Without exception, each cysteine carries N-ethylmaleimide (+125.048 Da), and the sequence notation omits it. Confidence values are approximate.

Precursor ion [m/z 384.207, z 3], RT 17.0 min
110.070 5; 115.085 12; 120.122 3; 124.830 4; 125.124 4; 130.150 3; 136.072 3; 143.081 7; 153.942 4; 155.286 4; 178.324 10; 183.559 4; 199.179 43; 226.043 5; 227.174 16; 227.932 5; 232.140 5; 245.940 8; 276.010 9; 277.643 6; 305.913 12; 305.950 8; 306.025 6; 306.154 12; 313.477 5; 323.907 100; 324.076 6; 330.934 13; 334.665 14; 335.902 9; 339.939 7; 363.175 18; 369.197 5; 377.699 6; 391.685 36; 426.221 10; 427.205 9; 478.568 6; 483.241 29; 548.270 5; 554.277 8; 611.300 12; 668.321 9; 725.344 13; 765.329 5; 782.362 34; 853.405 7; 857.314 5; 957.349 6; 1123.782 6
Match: LLAAGGGGAGGHGR, probability 0.99
Modified residues: none; Elemental formula: C47H79N19O15; Calculated monoisotopic mass: 1149.6003 Da; Cleavages seen: 11 of 13; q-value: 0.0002; Protein match: BY PROTMAP: gi|647401139|emb|CDR47172.1| RHTO0S14e00188g1_1 [Rhodosporidium toruloides] (FGENESH: predicted gene_2.506, A0A0K3CE67); Location: 720-733; Neutral mass: 1149.599 Da
Fragment matches: 110.070 = imm H, 115.085 = internal AA-CO, 143.081 = internal AA, 199.179 = a2, 227.174 = b2, 232.140 = y2, 277.643 = y6++, 306.154 = y7++, 334.665 = y8++, 363.175 = y9++, 369.197 = y3, 391.685 = y10++, 426.221 = y4, 427.205 = y11++, 483.241 = y5, 554.277 = y6, 611.300 = y7, 668.321 = y8, 725.344 = y9, 765.329 = y10-NH3, 782.362 = y10, 853.405 = y11

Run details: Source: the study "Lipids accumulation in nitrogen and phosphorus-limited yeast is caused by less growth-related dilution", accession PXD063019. Species in the dataset: Yarrowia lipolytica and Rhodotorula toruloides. Sample conditions: strain: IFO0880; material: cells; method: label-free data-dependent acquisition, Orbitrap Fusion Lumos. The peptides come from proteins digested with trypsin. The peptide ions were fragmented by HCD.